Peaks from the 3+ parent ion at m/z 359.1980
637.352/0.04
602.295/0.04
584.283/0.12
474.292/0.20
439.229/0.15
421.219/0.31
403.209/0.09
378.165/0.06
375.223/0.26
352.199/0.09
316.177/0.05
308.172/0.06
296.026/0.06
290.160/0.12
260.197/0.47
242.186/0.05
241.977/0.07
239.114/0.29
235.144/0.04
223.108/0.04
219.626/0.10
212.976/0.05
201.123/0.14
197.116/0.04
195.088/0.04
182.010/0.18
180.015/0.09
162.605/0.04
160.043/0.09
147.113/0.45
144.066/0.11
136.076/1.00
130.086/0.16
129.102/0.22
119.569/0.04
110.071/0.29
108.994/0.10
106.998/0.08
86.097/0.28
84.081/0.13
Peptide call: HTLSYVDIK
Reliability: 99%
Chemical formula: C49H78N12O15; Calculated mass: 1074.5710 Da; Explained intensity: 76%; Bonds covered: 7 of 8; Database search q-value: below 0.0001; Source protein: Succinate dehydrogenase [ubiquinone] flavoprotein subunit, mitochondrial (SDHA, P31039); Order not fixed by the main ion series: H1-T2
Fragment matches:
* 84.08 = imm K-NH3
* 86.10 = imm L/I
* 110.07 = imm H
* 129.10 = y1-H2O
* 130.09 = y1-NH3
* 136.08 = imm Y
* 147.11 = y1
* 201.12 = LS internal
* 239.11 = b2
* 242.19 = y2-H2O
* 260.20 = y2
* 352.20 = b3
* 375.22 = y3
* 378.17 = YVD internal
* 421.22 = b4-H2O
* 439.23 = b4
* 474.29 = y4
* 584.28 = b5-H2O
* 602.30 = b5
* 637.35 = y5

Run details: Organism(s): Bos taurus. Conditions of this sample: strain: German Holstein; material: kidney cortex and medulla; medium: total mixed ration, 15% crude protein. The peptides result from digestion with trypsin. MS instrument: Q Exactive HF.